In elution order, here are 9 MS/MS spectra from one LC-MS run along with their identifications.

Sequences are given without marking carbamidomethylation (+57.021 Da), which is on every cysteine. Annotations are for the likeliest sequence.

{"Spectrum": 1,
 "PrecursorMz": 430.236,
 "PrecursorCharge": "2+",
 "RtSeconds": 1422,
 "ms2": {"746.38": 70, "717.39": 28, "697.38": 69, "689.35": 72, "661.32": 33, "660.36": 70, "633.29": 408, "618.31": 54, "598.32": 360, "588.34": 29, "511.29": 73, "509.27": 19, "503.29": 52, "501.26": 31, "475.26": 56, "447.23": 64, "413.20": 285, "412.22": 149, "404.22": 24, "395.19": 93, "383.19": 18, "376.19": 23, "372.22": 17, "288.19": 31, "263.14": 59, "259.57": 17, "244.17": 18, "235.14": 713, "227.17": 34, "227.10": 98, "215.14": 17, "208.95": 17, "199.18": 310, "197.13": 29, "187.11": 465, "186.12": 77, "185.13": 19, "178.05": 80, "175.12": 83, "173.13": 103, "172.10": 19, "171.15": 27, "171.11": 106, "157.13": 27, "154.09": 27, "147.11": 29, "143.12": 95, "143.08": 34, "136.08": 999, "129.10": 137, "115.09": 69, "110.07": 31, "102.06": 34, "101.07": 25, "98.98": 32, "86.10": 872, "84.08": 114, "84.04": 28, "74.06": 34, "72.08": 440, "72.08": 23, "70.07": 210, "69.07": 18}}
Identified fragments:
m/z 84.04: imm E-H2O
m/z 86.10: imm L/I
m/z 102.06: imm E
m/z 175.12: y1
m/z 199.18: a2
m/z 227.17: b2
m/z 376.19: y3
m/z 447.23: y4
m/z 598.32: b6
m/z 633.29: y6
m/z 746.38: y7
Peptide candidates:
  IIGEANSR | 0.98
Likely co-fragmented peptide: AAELAGTAR/2 at m/z 430.23, with b2 143.08, y4 404.22, y5 475.26, y6 588.34, y7 717.39

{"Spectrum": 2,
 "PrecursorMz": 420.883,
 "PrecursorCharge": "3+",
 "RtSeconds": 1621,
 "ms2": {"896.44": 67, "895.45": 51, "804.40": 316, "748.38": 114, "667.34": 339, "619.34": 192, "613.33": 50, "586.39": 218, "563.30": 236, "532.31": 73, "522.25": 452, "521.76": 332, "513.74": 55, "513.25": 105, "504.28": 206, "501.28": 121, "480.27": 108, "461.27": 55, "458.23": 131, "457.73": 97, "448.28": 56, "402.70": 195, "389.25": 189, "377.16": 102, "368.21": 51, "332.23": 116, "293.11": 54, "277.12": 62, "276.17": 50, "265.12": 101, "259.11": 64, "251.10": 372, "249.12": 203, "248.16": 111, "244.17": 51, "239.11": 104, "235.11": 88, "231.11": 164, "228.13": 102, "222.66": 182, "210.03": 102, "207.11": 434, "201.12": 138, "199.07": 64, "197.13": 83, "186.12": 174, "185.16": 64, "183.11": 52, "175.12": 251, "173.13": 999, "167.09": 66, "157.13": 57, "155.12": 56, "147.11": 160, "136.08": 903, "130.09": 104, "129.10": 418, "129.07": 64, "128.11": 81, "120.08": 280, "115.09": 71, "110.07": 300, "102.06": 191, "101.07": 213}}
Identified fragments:
m/z 101.07: imm Q
m/z 110.07: imm H
m/z 136.08: imm Y
m/z 173.13: a2
m/z 175.12: y1
m/z 183.11: b2-H2O
m/z 186.12: y3-H2O^2+
m/z 201.12: b2
m/z 228.13: internal VQ
m/z 276.17: y2
m/z 389.25: y3
m/z 402.70: y6^2+
m/z 457.73: y7-H2O^2+
m/z 504.28: y4
m/z 521.76: y8-H2O^2+
m/z 522.25: y8-NH3^2+
m/z 667.34: y5
m/z 804.40: y6
Peptide candidates:
  TVQQHYDLTR | 0.99
Likely co-fragmented peptide: AYEFESAEGKK/3 at m/z 420.20, with y1 147.11, b2 235.11, y3 332.23, y4 461.27, y5 532.31, y6 619.34, y7 748.38, y8 895.45

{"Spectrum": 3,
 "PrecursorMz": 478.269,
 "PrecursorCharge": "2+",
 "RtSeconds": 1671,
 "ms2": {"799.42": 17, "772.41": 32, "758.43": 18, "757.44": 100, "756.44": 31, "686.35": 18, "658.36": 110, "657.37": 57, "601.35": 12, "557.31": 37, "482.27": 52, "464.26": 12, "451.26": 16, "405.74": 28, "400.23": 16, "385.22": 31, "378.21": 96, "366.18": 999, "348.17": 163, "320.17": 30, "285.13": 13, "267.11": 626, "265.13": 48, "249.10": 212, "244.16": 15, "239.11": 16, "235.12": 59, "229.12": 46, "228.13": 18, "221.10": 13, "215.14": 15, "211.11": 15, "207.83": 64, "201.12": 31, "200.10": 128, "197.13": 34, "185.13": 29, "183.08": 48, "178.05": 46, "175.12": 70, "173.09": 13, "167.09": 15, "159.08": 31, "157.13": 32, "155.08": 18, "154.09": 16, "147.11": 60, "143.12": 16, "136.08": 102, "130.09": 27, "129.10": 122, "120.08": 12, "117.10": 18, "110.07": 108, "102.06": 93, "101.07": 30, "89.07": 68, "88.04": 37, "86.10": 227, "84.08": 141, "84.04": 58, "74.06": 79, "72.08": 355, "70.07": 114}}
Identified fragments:
m/z 70.07: imm P
m/z 72.08: imm V
m/z 84.04: imm Q-NH3
m/z 86.10: imm L/I
m/z 101.07: imm Q
m/z 175.12: y1
m/z 183.08: b2-NH3
m/z 200.10: b2
m/z 400.23: y4
m/z 657.37: y7
m/z 756.44: y8
Peptide candidates:
  AQVGSLAPGR | 0.90

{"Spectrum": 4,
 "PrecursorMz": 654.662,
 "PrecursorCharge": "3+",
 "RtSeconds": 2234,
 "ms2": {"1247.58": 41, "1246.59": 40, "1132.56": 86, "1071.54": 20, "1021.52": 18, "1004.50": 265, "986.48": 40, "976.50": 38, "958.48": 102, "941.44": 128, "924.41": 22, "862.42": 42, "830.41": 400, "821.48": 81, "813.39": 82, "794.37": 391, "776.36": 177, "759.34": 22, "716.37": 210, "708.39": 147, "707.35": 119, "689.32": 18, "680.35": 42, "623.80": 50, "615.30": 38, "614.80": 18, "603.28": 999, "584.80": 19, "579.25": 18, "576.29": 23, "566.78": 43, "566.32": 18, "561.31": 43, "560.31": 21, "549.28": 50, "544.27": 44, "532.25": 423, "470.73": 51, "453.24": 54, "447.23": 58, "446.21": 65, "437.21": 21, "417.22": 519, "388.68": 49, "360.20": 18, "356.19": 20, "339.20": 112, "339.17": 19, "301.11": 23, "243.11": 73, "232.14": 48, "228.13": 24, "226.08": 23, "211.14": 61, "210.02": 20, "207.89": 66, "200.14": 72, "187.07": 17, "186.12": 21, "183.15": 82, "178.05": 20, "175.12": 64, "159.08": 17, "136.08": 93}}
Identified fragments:
m/z 136.08: imm Y
m/z 159.08: internal TG
m/z 175.12: y1
m/z 183.15: internal PL-CO
m/z 187.07: internal AD
m/z 200.14: internal NL-CO
m/z 211.14: internal PL
m/z 228.13: internal NL
m/z 232.14: y2
m/z 243.11: internal QN
m/z 301.11: internal DGQ
m/z 339.20: internal PLQ
m/z 356.19: internal LQN
m/z 360.20: y3
m/z 388.68: b7-H2O^2+
m/z 417.22: y4
m/z 437.21: b8-H2O^2+
m/z 446.21: b8^2+
m/z 453.24: internal PLQN
m/z 470.73: y9-H2O^2+
m/z 532.25: y5
m/z 544.27: b5
m/z 566.78: b10^2+
m/z 576.29: y11-NH3^2+
m/z 584.80: y11^2+
m/z 603.28: y6
m/z 614.80: b11-H2O^2+
m/z 615.30: b11-NH3^2+
m/z 623.80: b11^2+
m/z 680.35: b12^2+
m/z 689.32: b6-H2O
m/z 707.35: b13-NH3^2+
m/z 716.37: y7
m/z 776.36: b7-H2O
m/z 794.37: b7
m/z 813.39: y8-NH3
m/z 830.41: y8
m/z 941.44: y9-NH3
m/z 958.48: y9
m/z 976.50: a9
m/z 1004.50: b9
m/z 1132.56: b10
m/z 1246.59: b11
Peptide candidates:
  KTGQEYSPLQNLADGQGR | 0.99

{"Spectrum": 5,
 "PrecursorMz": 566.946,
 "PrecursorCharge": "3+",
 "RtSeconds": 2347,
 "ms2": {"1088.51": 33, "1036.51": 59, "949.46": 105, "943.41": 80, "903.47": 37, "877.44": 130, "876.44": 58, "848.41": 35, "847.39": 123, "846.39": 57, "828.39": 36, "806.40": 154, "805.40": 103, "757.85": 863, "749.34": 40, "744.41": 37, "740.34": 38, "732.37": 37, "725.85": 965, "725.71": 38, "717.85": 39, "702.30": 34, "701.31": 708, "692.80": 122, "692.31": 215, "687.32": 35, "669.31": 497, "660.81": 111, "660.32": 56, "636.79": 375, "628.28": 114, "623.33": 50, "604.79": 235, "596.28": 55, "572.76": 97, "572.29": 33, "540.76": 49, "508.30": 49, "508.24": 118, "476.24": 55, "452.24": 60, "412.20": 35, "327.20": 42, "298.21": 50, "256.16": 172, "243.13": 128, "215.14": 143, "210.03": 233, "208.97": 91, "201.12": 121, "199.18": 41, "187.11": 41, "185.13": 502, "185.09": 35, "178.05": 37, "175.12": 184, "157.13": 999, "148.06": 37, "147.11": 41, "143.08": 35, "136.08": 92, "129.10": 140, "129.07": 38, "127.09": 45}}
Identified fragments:
m/z 157.13: a2
m/z 175.12: y1
m/z 185.13: b2
m/z 215.14: internal LE-CO
m/z 243.13: internal LE
m/z 298.21: b3
m/z 476.24: y8-CH4SO^2+
m/z 508.24: y8^2+
m/z 540.76: y9-CH4SO^2+
m/z 572.29: y4
m/z 572.76: y9^2+
m/z 604.79: y10-CH4SO^2+
m/z 628.28: y10-NH3^2+
m/z 636.79: y10^2+
m/z 669.31: y5-H2O
m/z 687.32: y5
m/z 692.31: y11-H2O^2+
m/z 692.80: y11-NH3^2+
m/z 701.31: y11^2+
m/z 725.85: y12-CH4SO^2+
m/z 749.34: y12-NH3^2+
m/z 757.85: y12^2+
m/z 805.40: y13-H2O^2+
Peptide candidates:
  ALLEQEGRDDM(+15.99)HLR | 0.99

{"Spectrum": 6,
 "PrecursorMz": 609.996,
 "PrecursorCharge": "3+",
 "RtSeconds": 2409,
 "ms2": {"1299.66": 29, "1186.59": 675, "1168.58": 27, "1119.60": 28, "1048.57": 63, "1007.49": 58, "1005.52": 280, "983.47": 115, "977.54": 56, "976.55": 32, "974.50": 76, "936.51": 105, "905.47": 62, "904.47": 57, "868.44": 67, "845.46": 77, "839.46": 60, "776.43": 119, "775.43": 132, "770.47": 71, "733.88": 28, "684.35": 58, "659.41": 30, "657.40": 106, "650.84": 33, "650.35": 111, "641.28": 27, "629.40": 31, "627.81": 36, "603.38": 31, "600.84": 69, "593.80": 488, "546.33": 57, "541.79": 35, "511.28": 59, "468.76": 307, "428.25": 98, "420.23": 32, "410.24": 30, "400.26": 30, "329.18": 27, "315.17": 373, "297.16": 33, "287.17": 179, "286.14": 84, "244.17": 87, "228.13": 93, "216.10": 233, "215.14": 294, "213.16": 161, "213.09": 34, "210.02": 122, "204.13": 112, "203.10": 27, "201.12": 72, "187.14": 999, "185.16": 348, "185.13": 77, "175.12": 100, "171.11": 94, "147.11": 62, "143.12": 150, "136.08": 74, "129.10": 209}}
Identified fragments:
m/z 129.10: y1-H2O
m/z 147.11: y1
m/z 187.14: a2
m/z 204.13: y2
m/z 215.14: b2
m/z 216.10: internal SGA
m/z 228.13: internal GAV
m/z 315.17: internal SGAV
m/z 329.18: internal LSGA
m/z 428.25: internal GEIK
m/z 511.28: b6-H2O
m/z 546.33: y5
m/z 593.80: y11^2+
m/z 641.28: internal PDEGEI
m/z 650.35: y12^2+
m/z 659.41: y6
m/z 1168.58: y11-H2O
m/z 1186.59: y11
Peptide candidates:
  TLSGAVIPDEGEIKVDGK | 0.99
Likely co-fragmented peptide: VADYLATGALPK/2 at m/z 609.84, with b2 171.11, y2 244.17, b3 286.14, y7 657.40, y8 770.47, y10 1048.57, y11 1119.60

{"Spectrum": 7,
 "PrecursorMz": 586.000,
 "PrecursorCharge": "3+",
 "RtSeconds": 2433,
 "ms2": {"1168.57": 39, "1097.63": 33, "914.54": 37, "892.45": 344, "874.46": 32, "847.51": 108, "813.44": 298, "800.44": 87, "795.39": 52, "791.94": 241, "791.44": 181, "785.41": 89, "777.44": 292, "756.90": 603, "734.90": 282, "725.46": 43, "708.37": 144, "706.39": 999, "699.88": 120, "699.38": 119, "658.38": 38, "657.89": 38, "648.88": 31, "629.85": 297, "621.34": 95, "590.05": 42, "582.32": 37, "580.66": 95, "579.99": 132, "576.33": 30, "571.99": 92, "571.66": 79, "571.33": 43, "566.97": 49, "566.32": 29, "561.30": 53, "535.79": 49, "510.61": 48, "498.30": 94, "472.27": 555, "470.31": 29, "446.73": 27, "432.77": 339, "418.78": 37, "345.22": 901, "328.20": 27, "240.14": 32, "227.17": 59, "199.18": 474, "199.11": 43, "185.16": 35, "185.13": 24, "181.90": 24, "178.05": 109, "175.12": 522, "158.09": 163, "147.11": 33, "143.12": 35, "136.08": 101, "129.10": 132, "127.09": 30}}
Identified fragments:
m/z 158.09: y1-NH3
m/z 175.12: y1
m/z 199.18: a2
m/z 227.17: b2
m/z 328.20: y3-NH3
m/z 345.22: y3
m/z 432.77: b7^2+
m/z 446.73: y8^2+
m/z 470.31: a4
m/z 472.27: y12^3+
m/z 498.30: b4
m/z 510.61: y13^3+
m/z 561.30: y5
m/z 579.99: precursor-H2O^3+
m/z 621.34: y11-NH3^2+
m/z 629.85: y11^2+
m/z 648.88: b11^2+
m/z 699.38: y12-NH3^2+
m/z 699.88: y12-NH3^2+ isotope
m/z 706.39: b12^2+
m/z 708.37: y6
m/z 734.90: b13^2+
m/z 756.90: y13-NH3^2+
m/z 791.44: b14^2+
m/z 791.94: b14^2+ isotope
m/z 795.39: y7
m/z 813.44: y14-NH3^2+
m/z 847.51: b7-NH3
m/z 892.45: y8
Peptide candidates:
  LIDRPLRPSFTDGLR | 0.99

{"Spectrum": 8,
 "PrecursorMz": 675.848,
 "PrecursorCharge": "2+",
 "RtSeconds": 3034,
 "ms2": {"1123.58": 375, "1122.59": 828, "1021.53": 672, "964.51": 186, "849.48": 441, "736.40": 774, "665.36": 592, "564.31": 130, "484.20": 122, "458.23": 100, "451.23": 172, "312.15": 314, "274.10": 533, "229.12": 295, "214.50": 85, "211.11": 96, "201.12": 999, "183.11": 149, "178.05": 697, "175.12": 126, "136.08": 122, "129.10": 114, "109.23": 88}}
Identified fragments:
m/z 175.12: y1
m/z 201.12: a2
m/z 211.11: b2-H2O
m/z 229.12: b2
m/z 274.10: internal TGD
m/z 312.15: b3-H2O
m/z 451.23: y3
m/z 484.20: b5-H2O
m/z 564.31: y4
m/z 665.36: y5
m/z 736.40: y6
m/z 849.48: y7
m/z 964.51: y8
m/z 1021.53: y9
m/z 1122.59: y10
Peptide candidates:
  EVTGDLATLFER | 0.99

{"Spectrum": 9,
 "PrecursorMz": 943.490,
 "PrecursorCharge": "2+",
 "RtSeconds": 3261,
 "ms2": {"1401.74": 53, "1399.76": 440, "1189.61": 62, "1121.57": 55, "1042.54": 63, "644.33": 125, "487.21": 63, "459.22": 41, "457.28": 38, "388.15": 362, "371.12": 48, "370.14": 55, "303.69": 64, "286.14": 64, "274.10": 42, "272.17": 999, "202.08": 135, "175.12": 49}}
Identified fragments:
m/z 175.12: y1
m/z 202.08: b2
m/z 272.17: y2
m/z 274.10: internal SGE
m/z 286.14: internal GEV
m/z 370.14: b4-H2O
m/z 371.12: b4-NH3
m/z 388.15: b4
m/z 457.28: internal VPLF
m/z 459.22: a5
m/z 487.21: b5
m/z 644.33: y6
m/z 1042.54: y10
m/z 1189.61: y11
m/z 1399.76: y13
Peptide candidates:
  NSGEVPLFVALDGVTDPR | 0.90

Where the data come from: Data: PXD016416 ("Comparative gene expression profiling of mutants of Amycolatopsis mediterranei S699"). Origin (species): Amycolatopsis mediterranei S699. Digest: trypsin. Acquisition instrument: Q Exactive.